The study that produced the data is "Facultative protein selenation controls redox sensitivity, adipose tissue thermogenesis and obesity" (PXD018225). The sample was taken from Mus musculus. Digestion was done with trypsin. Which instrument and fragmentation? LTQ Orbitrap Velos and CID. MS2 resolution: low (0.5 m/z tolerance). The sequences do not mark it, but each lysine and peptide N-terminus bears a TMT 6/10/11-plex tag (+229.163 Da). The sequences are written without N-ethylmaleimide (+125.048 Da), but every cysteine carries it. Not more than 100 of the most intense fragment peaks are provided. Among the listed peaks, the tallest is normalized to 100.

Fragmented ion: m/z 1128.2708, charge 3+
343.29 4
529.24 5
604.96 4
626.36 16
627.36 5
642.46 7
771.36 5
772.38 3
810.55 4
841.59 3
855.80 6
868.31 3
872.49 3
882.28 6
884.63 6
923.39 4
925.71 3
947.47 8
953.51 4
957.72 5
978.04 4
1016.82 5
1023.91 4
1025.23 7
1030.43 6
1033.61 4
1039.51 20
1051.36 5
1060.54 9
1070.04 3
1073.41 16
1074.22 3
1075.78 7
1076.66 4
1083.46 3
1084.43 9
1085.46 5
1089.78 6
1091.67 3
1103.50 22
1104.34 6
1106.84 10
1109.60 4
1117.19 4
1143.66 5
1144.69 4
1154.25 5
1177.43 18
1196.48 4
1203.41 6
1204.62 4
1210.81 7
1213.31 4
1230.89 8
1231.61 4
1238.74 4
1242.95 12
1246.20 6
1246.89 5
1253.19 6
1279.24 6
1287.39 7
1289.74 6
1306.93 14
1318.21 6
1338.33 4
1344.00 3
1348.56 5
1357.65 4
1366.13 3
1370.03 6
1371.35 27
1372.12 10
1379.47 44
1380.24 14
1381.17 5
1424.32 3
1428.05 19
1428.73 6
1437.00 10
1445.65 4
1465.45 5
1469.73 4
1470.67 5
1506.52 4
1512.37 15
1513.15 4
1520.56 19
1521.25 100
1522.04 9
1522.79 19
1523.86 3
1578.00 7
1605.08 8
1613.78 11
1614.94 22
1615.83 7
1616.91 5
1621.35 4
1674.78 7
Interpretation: LPAN(+0.98)ALLGEENKGFYYLMQELPQER
Estimated probability: 0.98
Competing matches: n/a
Theoretical neutral mass: 3381.7685 Da | Mass error: +6.5 ppm | Protein: Long-chain specific acyl-CoA dehydrogenase, mitochondrial (Acadl, P51174) | Location: 268-292 | Species: Mus musculus
Fragment assignments: 343.29 b1 | 529.24 y4 | 626.36 b4 | 627.36 b4 iso1 | 642.46 y5 | 771.36 y6 | 810.55 b6 | 957.72 b14^2 | 1030.43 y8 | 1039.51 b15^2 | 1073.41 y15^2 | 1091.67 b9-H2O | 1109.60 b9 | 1143.66 y9 | 1144.69 y9 iso1 | 1177.43 b17^2 | 1238.74 b10 | 1242.95 b18^2 | 1287.39 y19^2 | 1306.93 b19^2 | 1371.35 b20^2 | 1379.47 y21^2 | 1437.00 y22^2 | 1469.73 y11 | 1521.25 y24^2 | 1605.08 b24^2